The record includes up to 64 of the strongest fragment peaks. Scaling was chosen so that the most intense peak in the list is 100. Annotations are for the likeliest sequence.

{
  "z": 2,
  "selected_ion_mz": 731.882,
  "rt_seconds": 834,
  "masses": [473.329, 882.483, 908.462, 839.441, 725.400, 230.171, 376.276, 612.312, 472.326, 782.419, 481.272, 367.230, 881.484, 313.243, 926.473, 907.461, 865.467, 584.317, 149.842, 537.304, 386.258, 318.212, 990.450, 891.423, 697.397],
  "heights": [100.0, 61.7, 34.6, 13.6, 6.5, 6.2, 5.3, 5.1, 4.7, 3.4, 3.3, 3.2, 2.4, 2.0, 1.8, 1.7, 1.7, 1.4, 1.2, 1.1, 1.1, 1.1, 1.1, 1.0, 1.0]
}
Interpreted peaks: {"376.28": "y1", "473.33": "y2", "367.23": "b1", "481.27": "b2", "612.31": "b3", "725.40": "b4", "782.42": "b5", "839.44": "b6", "584.32": "a3", "230.17": "intact tag"}
Peptide candidates:
1) [+229.1629]-HNMLGGC[+47.9847]PK[+229.1629], probability 90%
PTMs: a TMT 6/10/11-plex tag on the N-terminus, trioxidation on C7 and a TMT 6/10/11-plex tag on K9
Chemical formula: C55[13C]8H105N15[15N]2O18S2
Monoisotopic mass: 1461.7474 Da
Matched intensity: 56%
Cleavages seen: 8 of 8
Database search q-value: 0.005
Organism: Schistosoma japonicum
Order not shown by the fragments: none

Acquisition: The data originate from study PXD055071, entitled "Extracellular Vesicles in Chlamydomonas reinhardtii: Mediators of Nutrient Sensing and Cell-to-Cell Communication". This sample is of Chlamydomonas reinhardtii origin. Sample conditions: material: extracellular vesicles from culture medium. Digestion protease: trypsin. Instrument: Orbitrap Fusion; fragmentation: HCD.